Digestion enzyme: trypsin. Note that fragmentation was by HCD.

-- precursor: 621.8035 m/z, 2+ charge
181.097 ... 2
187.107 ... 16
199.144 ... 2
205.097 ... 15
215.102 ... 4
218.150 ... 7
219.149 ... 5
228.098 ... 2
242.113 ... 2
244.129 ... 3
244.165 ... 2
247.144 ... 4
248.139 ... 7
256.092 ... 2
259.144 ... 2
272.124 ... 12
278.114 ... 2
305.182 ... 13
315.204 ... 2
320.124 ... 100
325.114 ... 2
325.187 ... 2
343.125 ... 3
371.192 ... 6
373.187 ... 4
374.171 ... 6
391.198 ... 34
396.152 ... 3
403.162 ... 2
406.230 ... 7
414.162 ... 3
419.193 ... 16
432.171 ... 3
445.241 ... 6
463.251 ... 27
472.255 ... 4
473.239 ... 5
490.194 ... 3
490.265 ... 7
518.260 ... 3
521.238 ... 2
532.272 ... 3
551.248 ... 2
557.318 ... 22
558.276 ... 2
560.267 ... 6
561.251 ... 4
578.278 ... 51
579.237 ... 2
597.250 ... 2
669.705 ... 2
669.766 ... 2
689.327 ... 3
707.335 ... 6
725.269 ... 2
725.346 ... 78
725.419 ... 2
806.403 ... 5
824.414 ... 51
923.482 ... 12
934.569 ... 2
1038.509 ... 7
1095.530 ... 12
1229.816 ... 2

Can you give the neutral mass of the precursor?
The expression (m/z − 1.00728) × 2 evaluates to 1241.592 Da.

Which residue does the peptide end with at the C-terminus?
Lysine [K].

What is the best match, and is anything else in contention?
* FGDVVFN(+0.98)GTSAK: 0.99

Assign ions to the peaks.
187.11 (internal DV-CO); 199.14 (internal VV); 205.10 (b2); 215.10 (internal DV); 218.15 (y2); 219.15 (internal VF-CO); 247.14 (internal VF); 272.12 (internal GDV); 305.18 (y3); 320.12 (b3); 371.19 (internal GDVV); 391.20 (a4); 406.23 (y4); 419.19 (b4); 445.24 (y5-H2O); 463.25 (y5); 490.27 (a5); 518.26 (b5); 560.27 (y6-H2O); 561.25 (y6-NH3); 578.28 (y6); 707.34 (y7-H2O); 725.35 (y7); 806.40 (y8-H2O); 824.41 (y8); 923.48 (y9); 1038.51 (y10); 1095.53 (y11)